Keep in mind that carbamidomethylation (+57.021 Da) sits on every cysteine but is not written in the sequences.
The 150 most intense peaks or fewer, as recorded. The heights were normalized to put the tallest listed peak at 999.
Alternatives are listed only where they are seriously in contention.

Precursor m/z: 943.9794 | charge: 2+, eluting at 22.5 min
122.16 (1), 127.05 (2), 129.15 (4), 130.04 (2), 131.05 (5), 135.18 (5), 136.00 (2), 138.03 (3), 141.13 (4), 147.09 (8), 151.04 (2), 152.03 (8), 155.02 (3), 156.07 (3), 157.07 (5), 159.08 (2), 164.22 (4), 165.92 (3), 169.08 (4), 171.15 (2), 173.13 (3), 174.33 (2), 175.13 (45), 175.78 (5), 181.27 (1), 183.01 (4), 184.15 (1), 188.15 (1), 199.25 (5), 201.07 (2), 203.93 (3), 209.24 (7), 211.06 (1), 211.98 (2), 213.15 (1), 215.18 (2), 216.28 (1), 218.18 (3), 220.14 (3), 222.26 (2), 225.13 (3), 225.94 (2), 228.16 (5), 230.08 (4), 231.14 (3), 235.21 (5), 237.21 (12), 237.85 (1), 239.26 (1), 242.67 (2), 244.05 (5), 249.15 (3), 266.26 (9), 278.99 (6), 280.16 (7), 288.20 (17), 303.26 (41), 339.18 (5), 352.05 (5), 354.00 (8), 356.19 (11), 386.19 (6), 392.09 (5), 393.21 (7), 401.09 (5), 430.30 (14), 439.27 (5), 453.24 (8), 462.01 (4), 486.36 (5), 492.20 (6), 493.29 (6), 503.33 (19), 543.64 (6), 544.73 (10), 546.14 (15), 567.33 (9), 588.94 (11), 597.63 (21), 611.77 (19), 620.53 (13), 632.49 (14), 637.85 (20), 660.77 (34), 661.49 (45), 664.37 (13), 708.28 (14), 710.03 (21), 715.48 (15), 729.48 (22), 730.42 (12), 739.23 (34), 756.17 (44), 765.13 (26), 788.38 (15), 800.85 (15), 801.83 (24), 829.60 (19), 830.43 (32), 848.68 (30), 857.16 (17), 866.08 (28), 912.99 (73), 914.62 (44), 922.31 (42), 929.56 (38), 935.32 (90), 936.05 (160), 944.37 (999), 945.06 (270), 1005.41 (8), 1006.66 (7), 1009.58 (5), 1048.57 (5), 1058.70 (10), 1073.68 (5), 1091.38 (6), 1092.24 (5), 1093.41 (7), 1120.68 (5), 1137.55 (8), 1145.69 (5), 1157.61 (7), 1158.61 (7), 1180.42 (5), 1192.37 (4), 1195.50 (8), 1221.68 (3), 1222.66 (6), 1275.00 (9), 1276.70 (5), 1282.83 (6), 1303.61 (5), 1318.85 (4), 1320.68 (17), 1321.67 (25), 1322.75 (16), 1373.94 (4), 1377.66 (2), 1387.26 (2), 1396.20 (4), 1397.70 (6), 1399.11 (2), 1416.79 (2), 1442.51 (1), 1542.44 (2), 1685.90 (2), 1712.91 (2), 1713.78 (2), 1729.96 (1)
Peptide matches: {"RGATQGHSGTHMVHAALR": "99%"}
PTMs: none
Calculated mass: 1885.9442 Da
Mass error: +0.0 ppm
Explained intensity: 12%
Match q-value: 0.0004
Organism: Mycolicibacterium smegmatis
Precursor neutral mass: 1885.944 Da
Stretches of unproven order: G2-A3, Q5-H7, S8-M12
What each peak is: 175.13 = y1, 288.20 = y2, 430.30 = y4, 567.33 = y5, 801.83 = y15^2+, 866.08 = y17^2+, 386.19 = b4, 708.28 = b7, 1221.68 = b12, 1320.68 = b13, 660.77 = b13^2+, 729.48 = b14^2+, 765.13 = b15^2+, 157.07 = y1-H2O, 1303.61 = b13-NH3, 129.15 = a1, 486.36 = a5, 935.32 = prec-H2O^2+

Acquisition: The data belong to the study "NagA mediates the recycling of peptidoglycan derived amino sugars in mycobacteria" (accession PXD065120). Sample organism: Mycolicibacterium smegmatis. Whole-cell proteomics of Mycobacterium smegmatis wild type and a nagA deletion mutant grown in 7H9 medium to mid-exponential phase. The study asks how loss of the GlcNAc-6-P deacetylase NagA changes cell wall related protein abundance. Cells grown in 7H9 to OD600 0.8, lysed by lysozyme, bead-beating and sonication; proteins run briefly on SDS-PAGE, in-gel trypsin digestion; nanoLC on Orbitrap Fusion, HCD, label-free. Sample details: material: whole cells; medium: Middlebrook 7H9; time: mid-exponential phase (OD600 0.8); genotype: wild type. Digestion protease: trypsin. Data were collected on Orbitrap Fusion. MS2 resolution: low (0.5 m/z tolerance).